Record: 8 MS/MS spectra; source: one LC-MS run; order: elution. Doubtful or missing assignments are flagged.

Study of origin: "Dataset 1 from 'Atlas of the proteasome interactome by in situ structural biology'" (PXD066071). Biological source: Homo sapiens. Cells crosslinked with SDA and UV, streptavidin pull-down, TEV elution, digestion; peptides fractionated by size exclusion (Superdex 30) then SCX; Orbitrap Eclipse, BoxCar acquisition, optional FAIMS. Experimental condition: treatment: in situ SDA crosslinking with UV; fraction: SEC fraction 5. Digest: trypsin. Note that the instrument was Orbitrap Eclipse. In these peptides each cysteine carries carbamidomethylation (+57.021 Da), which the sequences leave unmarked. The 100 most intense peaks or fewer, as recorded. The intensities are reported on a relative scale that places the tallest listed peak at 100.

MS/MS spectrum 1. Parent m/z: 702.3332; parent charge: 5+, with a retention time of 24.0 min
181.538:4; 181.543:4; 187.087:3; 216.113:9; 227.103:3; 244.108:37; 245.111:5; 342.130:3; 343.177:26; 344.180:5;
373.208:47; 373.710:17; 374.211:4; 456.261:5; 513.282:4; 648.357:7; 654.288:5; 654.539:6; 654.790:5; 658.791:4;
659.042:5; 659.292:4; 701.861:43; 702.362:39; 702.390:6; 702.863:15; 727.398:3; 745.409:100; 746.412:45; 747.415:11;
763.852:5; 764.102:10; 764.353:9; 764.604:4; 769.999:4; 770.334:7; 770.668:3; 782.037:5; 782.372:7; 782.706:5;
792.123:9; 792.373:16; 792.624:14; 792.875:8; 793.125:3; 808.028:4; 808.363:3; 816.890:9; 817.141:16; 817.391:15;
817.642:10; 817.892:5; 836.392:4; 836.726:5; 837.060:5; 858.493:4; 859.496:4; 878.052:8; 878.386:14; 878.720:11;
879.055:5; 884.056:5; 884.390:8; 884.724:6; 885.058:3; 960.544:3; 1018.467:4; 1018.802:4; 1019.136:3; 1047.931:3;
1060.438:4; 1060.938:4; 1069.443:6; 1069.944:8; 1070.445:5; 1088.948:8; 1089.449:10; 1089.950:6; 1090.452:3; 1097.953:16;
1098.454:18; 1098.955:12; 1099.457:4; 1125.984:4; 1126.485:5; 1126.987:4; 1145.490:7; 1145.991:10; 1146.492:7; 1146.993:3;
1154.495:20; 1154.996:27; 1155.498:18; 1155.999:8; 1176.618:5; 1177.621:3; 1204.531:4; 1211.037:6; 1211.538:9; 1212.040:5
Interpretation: GWVLGPNNYYSFASQQQKPEDTTIPSTELAK + a calcium ion in place of two protons (+37.947 Da) (site open) (0.40)
Interpreted peaks: 216.113 is a2, 244.108 is b2, 245.111 is b2 isotope, 343.177 is b3, 344.180 is int TEL, 373.208 is y7++, 373.710 is y7++ isotope, 374.211 is y7++ 2nd isotope, 456.261 is b4, 513.282 is b5, 648.357 is y6, 727.398 is y7-H2O, 745.409 is y7, 746.412 is y7 isotope, 747.415 is y7 2nd isotope, 782.037 is y21+++, 782.372 is y21+++ isotope, 782.706 is y21+++ 2nd isotope, 836.392 is y22+++, 836.726 is y22+++ isotope, 837.060 is y22+++ 2nd isotope, 858.493 is y8, 859.496 is y8 isotope

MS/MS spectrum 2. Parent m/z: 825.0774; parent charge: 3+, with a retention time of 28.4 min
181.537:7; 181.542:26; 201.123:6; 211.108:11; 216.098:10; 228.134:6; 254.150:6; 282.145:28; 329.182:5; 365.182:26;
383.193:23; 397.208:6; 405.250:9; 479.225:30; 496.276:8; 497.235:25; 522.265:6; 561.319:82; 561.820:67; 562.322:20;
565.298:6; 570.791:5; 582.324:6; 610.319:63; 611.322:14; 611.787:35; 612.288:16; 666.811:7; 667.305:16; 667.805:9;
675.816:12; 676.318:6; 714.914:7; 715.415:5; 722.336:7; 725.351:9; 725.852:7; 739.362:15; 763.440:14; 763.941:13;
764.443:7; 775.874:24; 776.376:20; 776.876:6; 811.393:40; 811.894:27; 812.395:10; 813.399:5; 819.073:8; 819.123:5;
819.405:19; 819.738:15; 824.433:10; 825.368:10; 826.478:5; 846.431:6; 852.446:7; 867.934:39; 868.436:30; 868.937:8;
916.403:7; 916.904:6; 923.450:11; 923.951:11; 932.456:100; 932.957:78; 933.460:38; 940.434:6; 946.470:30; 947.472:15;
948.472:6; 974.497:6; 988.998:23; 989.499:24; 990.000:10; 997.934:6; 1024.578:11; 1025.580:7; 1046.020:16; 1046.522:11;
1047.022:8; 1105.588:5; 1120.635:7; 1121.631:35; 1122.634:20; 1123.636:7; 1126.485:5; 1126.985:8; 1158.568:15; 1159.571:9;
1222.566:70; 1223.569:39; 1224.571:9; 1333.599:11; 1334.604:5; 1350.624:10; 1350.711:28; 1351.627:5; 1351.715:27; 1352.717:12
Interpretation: LN(-17.03)ATNIELATVQPGQNFHM(+15.99)FTK (0.60)
Interpreted peaks: 201.123 is int TV, 211.108 is b2, 216.098 is int TN, 228.134 is int NI, 254.150 is a3, 282.145 is b3, 329.182 is int TNI, 365.182 is b4-H2O, 383.193 is b4, 479.225 is b5-H2O, 497.235 is b5, 582.324 is a6, 610.319 is b6, 611.322 is b6 isotope, 611.787 is y10++, 612.288 is y10++ isotope, 666.811 is y11-H2O++, 667.305 is y11-NH3++, 667.805 is y11-NH3++ isotope, 675.816 is y11++, 676.318 is y11++ isotope, 722.336 is b7-NH3, 725.351 is y12++, 725.852 is y12++ isotope, 739.362 is b7, 775.874 is y13++, 776.376 is y13++ isotope, 776.876 is y13++ 2nd isotope, 811.393 is y14++, 811.894 is y14++ isotope, 812.395 is y14++ 2nd isotope, 819.073 is precursor-H2O+++, 819.405 is precursor-NH3+++, 819.738 is precursor-NH3+++ isotope, 852.446 is b8, 867.934 is y15++, 868.436 is y15++ isotope, 868.937 is y15++ 2nd isotope, 923.450 is y16-H2O++, 923.951 is y16-H2O++ isotope, 932.456 is y16++, 932.957 is y16++ isotope, 933.460 is y16++ 2nd isotope, 940.434 is y7, 988.998 is y17++, 989.499 is y17++ isotope, 990.000 is y17++ 2nd isotope, 1046.020 is y18++, 1046.522 is y18++ isotope, 1047.022 is y18++ 2nd isotope, 1105.588 is b11-H2O, 1158.568 is y10-CH4SO, 1159.571 is y10-CH4SO isotope, 1222.566 is y10, 1223.569 is y10 isotope, 1224.571 is y10 2nd isotope, 1333.599 is y11-NH3, 1334.604 is y11-NH3 isotope, 1350.624 is y11, 1351.627 is y11 isotope

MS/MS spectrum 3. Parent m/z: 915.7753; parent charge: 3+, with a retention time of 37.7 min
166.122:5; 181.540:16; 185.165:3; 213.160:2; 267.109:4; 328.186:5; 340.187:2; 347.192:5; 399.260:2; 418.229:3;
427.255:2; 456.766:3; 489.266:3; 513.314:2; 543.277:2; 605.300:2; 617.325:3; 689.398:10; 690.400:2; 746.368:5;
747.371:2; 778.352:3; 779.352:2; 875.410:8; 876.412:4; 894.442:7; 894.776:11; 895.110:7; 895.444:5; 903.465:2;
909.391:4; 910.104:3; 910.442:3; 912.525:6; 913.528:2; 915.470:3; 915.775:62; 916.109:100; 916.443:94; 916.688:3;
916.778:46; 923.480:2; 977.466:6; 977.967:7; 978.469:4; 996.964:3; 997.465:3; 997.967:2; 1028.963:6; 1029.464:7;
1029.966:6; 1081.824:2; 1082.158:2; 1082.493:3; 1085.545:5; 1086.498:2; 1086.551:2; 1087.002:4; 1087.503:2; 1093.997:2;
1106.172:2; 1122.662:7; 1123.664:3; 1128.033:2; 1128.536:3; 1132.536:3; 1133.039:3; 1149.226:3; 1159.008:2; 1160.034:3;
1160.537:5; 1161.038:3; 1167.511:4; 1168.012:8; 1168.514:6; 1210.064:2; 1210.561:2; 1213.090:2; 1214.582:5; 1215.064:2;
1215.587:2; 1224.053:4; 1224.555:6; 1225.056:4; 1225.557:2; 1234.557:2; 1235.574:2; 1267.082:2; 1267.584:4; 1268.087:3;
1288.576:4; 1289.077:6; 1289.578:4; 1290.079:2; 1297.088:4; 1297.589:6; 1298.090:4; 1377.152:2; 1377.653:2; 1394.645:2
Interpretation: VIDVFAM(+15.99)PQSGTGVSVEAVDPVFQAK with a calcium ion in place of two protons (+37.947 Da); the site is not settled (0.40)
Interpreted peaks: 185.165 is a2, 213.160 is b2, 328.186 is b3, 399.260 is a4, 427.255 is b4, 689.398 is y6, 690.400 is y6 isotope, 894.442 is precursor-CH4SO+++, 894.776 is precursor-CH4SO+++ isotope, 895.110 is precursor-CH4SO+++ 2nd isotope, 895.444 is precursor-CH4SO+++ 3rd isotope, 915.775 is precursor+++, 916.109 is precursor+++ isotope, 916.443 is precursor+++ 2nd isotope, 916.778 is precursor+++ 3rd isotope, 977.466 is y19++, 977.967 is y19++ isotope, 978.469 is y19++ 2nd isotope, 1086.498 is y21++, 1087.002 is y21++ isotope, 1087.503 is y21++ 2nd isotope, 1128.033 is y22-CH4SO++, 1128.536 is y22-CH4SO++ isotope, 1160.034 is y22++, 1160.537 is y22++ isotope, 1161.038 is y22++ 2nd isotope, 1267.082 is y24++, 1267.584 is y24++ isotope, 1268.087 is y24++ 2nd isotope

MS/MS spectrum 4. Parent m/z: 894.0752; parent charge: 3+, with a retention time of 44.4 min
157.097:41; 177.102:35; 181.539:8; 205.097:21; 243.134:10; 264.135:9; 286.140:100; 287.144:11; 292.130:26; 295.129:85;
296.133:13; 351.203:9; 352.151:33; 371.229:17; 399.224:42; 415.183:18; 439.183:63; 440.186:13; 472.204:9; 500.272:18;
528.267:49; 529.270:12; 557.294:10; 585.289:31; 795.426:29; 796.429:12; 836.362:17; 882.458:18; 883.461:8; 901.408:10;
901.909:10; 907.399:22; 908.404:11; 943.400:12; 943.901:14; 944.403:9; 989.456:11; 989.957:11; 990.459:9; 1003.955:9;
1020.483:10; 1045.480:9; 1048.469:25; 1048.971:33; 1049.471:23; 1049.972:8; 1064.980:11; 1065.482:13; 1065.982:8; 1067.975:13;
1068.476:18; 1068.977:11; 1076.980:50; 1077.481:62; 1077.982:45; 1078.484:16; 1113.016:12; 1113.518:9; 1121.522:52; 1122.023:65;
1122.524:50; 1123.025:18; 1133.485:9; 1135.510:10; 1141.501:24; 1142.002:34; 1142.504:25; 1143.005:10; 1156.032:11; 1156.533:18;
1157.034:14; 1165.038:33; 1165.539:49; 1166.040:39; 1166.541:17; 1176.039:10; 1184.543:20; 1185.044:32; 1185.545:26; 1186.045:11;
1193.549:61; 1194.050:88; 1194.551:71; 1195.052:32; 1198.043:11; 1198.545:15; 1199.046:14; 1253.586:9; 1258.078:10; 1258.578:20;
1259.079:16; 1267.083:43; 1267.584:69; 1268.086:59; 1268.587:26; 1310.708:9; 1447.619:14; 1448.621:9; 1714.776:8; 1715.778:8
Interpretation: GVEIEGPLSTETNW(+31.99)DIAHM(+15.99)ISGFE (0.90)
Chemical formula: C116H174N28O43S | Residues whose order the peaks leave open: G1-V2, P7-L8, T10-W14, H18-M19
Interpreted peaks: 157.097 is b2, 177.102 is int GF-CO, 205.097 is int GF, 243.134 is int EI, 286.140 is b3, 287.144 is b3 isotope, 292.130 is int SGF, 295.129 is y2, 296.133 is y2 isotope, 352.151 is y3, 371.229 is a4, 399.224 is b4, 439.183 is y4, 440.186 is y4 isotope, 500.272 is a5, 528.267 is b5, 529.270 is b5 isotope, 557.294 is a6, 585.289 is b6, 795.426 is b8, 796.429 is b8 isotope, 836.362 is y7, 882.458 is b9, 883.461 is b9 isotope, 907.399 is y8, 908.404 is y8 isotope, 943.400 is y16++, 943.901 is y16++ isotope, 944.403 is y16++ 2nd isotope, 1020.483 is y9, 1048.469 is y18++, 1048.971 is y18++ isotope, 1049.471 is y18++ 2nd isotope, 1049.972 is y18++ 3rd isotope, 1064.980 is b19++, 1065.482 is b19++ isotope, 1065.982 is b19++ 2nd isotope, 1067.975 is y19-H2O++, 1068.476 is y19-H2O++ isotope, 1068.977 is y19-H2O++ 2nd isotope, 1076.980 is y19++, 1077.481 is y19++ isotope, 1077.982 is y19++ 2nd isotope, 1078.484 is y19++ 3rd isotope, 1113.016 is b20-NH3++, 1113.518 is b20-NH3++ isotope, 1121.522 is b20++, 1122.023 is b20++ isotope, 1122.524 is b20++ 2nd isotope, 1123.025 is b20++ 3rd isotope, 1135.510 is y10, 1141.501 is y20++, 1142.002 is y20++ isotope, 1142.504 is y20++ 2nd isotope, 1143.005 is y20++ 3rd isotope, 1156.032 is b21-H2O++, 1156.533 is b21-NH3++, 1157.034 is b21-NH3++ isotope, 1165.038 is b21++, 1165.539 is b21++ isotope, 1166.040 is y21-CH4SO++, 1166.541 is y21-CH4SO++ isotope, 1184.543 is b22-H2O++, 1185.044 is b22-NH3++, 1185.545 is b22-NH3++ isotope, 1186.045 is b22-NH3++ 2nd isotope, 1193.549 is b22++, 1194.050 is b22++ isotope, 1194.551 is b22++ 2nd isotope, 1195.052 is b22++ 3rd isotope, 1198.043 is y21++, 1198.545 is y21++ isotope, 1199.046 is y21++ 2nd isotope, 1258.078 is b23-H2O++, 1258.578 is b23-NH3++, 1259.079 is b23-NH3++ isotope, 1267.083 is b23++, 1267.584 is b23++ isotope, 1268.086 is b23++ 2nd isotope, 1268.587 is b23++ 3rd isotope

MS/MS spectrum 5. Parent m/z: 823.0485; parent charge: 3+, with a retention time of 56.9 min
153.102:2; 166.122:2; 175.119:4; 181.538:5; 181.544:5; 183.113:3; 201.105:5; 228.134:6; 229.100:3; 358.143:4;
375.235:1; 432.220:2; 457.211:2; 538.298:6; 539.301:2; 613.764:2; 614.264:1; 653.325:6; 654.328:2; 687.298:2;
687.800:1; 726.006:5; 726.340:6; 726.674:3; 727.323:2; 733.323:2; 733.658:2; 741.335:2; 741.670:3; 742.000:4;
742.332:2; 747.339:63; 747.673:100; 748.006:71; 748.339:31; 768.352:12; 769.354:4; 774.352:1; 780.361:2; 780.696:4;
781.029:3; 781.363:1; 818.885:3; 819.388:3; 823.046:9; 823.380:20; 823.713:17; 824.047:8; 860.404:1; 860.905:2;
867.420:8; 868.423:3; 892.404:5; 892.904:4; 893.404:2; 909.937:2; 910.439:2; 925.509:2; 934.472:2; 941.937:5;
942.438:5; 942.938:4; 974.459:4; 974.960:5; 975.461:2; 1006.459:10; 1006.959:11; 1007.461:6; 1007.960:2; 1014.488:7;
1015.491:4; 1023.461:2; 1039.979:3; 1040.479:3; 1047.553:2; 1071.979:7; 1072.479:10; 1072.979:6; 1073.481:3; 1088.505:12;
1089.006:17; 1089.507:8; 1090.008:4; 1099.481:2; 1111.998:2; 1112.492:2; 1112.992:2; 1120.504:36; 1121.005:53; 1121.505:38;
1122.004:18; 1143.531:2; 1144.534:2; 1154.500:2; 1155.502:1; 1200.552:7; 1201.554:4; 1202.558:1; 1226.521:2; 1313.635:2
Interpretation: unknown

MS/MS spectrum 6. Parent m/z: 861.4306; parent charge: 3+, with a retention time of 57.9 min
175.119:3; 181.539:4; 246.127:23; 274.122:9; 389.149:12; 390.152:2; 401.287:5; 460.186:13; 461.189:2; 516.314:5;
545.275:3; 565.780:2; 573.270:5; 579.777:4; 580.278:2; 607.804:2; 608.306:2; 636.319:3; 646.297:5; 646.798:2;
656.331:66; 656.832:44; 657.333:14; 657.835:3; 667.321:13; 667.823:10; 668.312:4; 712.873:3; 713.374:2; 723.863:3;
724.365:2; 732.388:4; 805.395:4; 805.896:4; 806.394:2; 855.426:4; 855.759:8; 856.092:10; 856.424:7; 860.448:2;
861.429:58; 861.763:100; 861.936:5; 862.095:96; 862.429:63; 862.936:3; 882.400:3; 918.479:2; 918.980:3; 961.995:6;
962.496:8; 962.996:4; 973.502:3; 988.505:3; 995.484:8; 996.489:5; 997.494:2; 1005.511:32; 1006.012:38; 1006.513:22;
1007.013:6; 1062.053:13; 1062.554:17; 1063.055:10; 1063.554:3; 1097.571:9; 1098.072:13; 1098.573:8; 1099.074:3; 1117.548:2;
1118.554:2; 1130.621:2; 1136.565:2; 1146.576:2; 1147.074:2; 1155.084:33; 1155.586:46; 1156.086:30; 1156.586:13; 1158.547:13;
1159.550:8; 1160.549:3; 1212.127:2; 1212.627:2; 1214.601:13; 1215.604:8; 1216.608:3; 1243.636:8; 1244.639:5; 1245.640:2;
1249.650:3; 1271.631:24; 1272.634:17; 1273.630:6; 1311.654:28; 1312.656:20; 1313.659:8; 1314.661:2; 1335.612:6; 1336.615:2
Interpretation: unidentified

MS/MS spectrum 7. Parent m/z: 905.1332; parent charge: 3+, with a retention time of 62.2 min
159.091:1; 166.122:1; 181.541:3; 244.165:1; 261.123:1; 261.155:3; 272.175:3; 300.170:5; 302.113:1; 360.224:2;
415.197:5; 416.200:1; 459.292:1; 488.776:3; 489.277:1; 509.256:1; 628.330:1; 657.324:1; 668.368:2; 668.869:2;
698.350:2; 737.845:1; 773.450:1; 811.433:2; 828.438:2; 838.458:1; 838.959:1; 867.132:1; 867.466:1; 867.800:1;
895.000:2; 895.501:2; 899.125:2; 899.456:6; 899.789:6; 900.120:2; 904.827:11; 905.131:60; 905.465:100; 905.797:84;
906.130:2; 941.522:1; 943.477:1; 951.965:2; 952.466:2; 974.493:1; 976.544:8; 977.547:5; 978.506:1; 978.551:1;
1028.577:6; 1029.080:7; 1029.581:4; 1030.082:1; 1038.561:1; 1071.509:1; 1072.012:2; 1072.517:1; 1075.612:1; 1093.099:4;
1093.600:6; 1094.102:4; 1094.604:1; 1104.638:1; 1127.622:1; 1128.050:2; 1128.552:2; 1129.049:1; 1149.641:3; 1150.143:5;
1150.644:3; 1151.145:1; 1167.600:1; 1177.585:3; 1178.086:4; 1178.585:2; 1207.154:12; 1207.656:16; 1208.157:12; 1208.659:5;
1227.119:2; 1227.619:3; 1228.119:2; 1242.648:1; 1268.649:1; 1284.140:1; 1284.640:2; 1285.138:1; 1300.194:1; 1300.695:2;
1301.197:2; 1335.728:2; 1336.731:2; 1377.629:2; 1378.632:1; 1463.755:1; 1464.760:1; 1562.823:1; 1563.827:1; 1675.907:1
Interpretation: RMAQLLDLSVDESEAFLSNLVVNK + a sodium ion in place of a proton (+21.982 Da) (site open) (0.90)
Interpreted peaks: 261.155 is y2, 360.224 is y3, 459.292 is y4, 628.330 is y11++, 773.450 is y7, 828.438 is b7, 899.125 is precursor-H2O+++, 899.456 is precursor-NH3+++, 899.789 is precursor-NH3+++ isotope, 900.120 is precursor-NH3+++ 2nd isotope, 905.131 is precursor+++, 905.465 is precursor+++ isotope, 905.797 is precursor+++ 2nd isotope, 906.130 is precursor+++ 3rd isotope, 941.522 is b8, 943.477 is y17++, 1071.509 is b19++, 1072.012 is b19++ isotope, 1072.517 is b19++ 2nd isotope, 1104.638 is y10, 1127.622 is b10, 1128.050 is b20++, 1128.552 is b20++ isotope, 1129.049 is b20++ 2nd isotope, 1177.585 is b21++, 1178.086 is b21++ isotope, 1178.585 is b21++ 2nd isotope, 1227.119 is b22++, 1227.619 is b22++ isotope, 1228.119 is b22++ 2nd isotope, 1242.648 is b11, 1284.140 is b23++, 1284.640 is b23++ isotope, 1285.138 is b23++ 2nd isotope

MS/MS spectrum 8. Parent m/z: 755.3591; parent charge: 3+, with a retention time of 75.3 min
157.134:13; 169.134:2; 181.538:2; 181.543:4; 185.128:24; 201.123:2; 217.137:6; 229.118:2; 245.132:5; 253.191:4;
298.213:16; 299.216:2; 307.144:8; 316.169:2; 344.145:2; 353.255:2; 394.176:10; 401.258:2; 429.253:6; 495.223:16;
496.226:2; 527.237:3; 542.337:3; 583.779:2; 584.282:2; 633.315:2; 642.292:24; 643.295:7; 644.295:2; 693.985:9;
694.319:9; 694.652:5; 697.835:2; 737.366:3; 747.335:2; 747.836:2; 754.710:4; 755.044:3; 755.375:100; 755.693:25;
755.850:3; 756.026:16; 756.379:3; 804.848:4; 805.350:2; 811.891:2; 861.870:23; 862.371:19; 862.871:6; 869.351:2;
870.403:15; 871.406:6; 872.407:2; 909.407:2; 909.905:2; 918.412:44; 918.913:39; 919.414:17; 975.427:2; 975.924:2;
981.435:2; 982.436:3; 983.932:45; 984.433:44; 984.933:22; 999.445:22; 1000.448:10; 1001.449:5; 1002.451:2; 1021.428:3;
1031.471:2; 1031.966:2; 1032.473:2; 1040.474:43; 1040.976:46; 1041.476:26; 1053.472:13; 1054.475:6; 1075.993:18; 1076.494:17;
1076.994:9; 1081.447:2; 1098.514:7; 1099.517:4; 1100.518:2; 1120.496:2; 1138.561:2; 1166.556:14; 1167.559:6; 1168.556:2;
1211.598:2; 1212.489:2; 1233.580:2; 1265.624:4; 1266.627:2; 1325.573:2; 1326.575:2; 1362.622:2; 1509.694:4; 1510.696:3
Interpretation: LALMLNDMELVEDIFTSCK and a sodium ion in place of a proton (+21.982 Da), position not fixed by the fragments (0.90)
Interpreted peaks: 157.134 is a2, 185.128 is b2, 201.123 is int VE-CO, 217.137 is int LM-CO, 229.118 is int VE, 245.132 is int LM, 298.213 is b3, 299.216 is b3 isotope, 307.144 is y2, 316.169 is int ALM, 344.145 is int VED, 394.176 is y3, 401.258 is a4, 429.253 is b4, 495.223 is y4, 496.226 is y4 isotope, 542.337 is b5, 642.292 is y5, 643.295 is y5 isotope, 644.295 is y5 2nd isotope, 693.985 is y17+++, 694.319 is y17+++ isotope, 694.652 is y17+++ 2nd isotope, 737.366 is y6-H2O, 747.335 is y12++, 747.836 is y12++ isotope, 804.848 is y13++, 805.350 is y13++ isotope, 861.870 is y14++, 862.371 is y14++ isotope, 862.871 is y14++ 2nd isotope, 870.403 is y7, 871.406 is y7 isotope, 872.407 is y7 2nd isotope, 909.407 is y15-H2O++, 909.905 is y15-H2O++ isotope, 918.412 is y15++, 918.913 is y15++ isotope, 919.414 is y15++ 2nd isotope, 975.427 is y16-NH3++, 975.924 is y16-NH3++ isotope, 981.435 is y8-H2O, 982.436 is y8-H2O isotope, 983.932 is y16++, 984.433 is y16++ isotope, 984.933 is y16++ 2nd isotope, 999.445 is y8, 1000.448 is y8 isotope, 1001.449 is y8 2nd isotope, 1002.451 is y8 3rd isotope, 1031.471 is y17-H2O++, 1031.966 is y17-H2O++ isotope, 1032.473 is y17-H2O++ 2nd isotope, 1040.474 is y17++, 1040.976 is y17++ isotope, 1041.476 is y17++ 2nd isotope, 1053.472 is b9, 1054.475 is b9 isotope, 1075.993 is y18++, 1076.494 is y18++ isotope, 1076.994 is y18++ 2nd isotope, 1098.514 is y9, 1099.517 is y9 isotope, 1100.518 is y9 2nd isotope, 1138.561 is a10, 1166.556 is b10, 1167.559 is b10 isotope, 1168.556 is b10 2nd isotope, 1211.598 is y10, 1265.624 is b11, 1266.627 is b11 isotope, 1362.622 is y11, 1509.694 is b13, 1510.696 is b13 isotope